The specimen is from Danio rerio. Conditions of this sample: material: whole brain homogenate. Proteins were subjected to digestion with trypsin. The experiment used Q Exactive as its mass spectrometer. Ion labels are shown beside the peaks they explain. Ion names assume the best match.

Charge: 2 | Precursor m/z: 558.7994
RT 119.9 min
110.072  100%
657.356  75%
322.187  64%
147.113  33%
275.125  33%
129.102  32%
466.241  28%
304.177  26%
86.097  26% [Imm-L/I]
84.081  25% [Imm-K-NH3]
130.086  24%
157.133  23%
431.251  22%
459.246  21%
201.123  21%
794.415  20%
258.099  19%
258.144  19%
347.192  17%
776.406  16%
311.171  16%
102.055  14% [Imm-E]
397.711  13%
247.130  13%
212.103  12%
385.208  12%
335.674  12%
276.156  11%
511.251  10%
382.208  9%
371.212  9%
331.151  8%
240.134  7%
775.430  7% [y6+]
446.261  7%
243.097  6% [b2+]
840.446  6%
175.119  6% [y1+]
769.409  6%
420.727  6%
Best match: (ac)-AEVEETIKR
Probability correct: 70%
Other contenders: n/a
Measured neutral mass: 1115.584 Da